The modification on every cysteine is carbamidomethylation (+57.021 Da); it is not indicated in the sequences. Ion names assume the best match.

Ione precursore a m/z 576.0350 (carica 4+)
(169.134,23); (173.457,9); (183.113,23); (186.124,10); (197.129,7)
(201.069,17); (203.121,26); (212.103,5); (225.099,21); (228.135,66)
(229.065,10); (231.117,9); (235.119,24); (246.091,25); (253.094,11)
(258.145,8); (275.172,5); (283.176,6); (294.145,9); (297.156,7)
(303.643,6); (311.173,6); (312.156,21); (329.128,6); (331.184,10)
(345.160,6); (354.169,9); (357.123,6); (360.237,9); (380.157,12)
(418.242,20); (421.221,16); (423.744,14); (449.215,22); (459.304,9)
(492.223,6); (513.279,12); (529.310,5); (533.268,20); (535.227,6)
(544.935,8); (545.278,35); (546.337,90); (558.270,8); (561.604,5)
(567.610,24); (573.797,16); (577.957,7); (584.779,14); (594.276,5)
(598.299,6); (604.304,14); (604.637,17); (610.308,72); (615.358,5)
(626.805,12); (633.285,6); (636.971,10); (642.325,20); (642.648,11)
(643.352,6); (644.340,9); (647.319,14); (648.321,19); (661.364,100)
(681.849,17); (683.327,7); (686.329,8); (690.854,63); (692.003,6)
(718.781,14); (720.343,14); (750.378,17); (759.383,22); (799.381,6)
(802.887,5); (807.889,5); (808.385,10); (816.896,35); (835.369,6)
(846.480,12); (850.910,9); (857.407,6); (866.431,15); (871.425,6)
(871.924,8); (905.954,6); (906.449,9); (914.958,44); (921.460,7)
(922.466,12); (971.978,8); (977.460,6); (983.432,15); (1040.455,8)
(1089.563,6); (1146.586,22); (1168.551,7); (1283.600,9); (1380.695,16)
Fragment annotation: 360.237: y3 +GRK, 459.304: y4 +V, 546.337: y5 +S, 661.364: y6 +N(+0.98), 331.184: y6(2+), 846.480: y8 +GK, 423.744: y8(2+), 1089.563: y11 +GGE, 1146.586: y12 +G, 573.797: y12(2+), 642.325: y13(2+) +H, 1380.695: y14 +P, 690.854: y14(2+), 759.383: y15(2+) +H, 816.896: y16(2+) +D, 544.935: y16(3+), 866.431: y17(2+) +V, 577.957: y17(3+), 914.958: y18(2+) +P, 610.308: y18(3+), 971.978: y19(2+) +N, 648.321: y19(3+), 692.003: y20(3+) +M, 228.135: b3 +GAV, 529.310: y5-17, 643.352: y6-18, 644.340: y6-17, 681.849: y14-18(2+), 750.378: y15-18(2+), 807.889: y16-18(2+), 808.385: y16-17(2+), 905.954: y18-18(2+), 906.449: y18-17(2+), 169.134: internal PV-28, 186.124: internal GK, 197.129: internal PV, 203.121: internal VM-28, 212.103: internal NP, 225.099: internal DH-28, 231.117: internal VM, 235.119: internal HP, 246.091: internal MN, 253.094: internal DH, 311.173: internal NPV, 312.156: internal PVD, 345.160: internal VMN, 449.215: internal PVDH, 535.227: internal PHGGGE, 683.327: internal PVDHPH
Sequence: GAVMNPVDHPHGGGEGKN(+0.98)SVGRK, 99%
PTMs: deamidation on N18
Monoisotopic mass: 2300.1080 Da
Mass error: +1.3 ppm
Bond coverage: 15 of 22
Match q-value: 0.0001
Protein: Large ribosomal subunit protein uL2 (rplB, Q8RIF8)
Neutral mass: 2300.111 Da

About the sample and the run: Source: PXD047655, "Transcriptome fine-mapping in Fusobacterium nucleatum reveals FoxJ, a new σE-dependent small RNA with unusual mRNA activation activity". The sample analysed here came from Fusobacterium nucleatum subsp. nucleatum ATCC 23726. Sample details: strain: ATCC 23726; material: cells; genome: NZ_CP028109.1. The sample was digested using trypsin. Instrument: Orbitrap Fusion (fragmentation by HCD).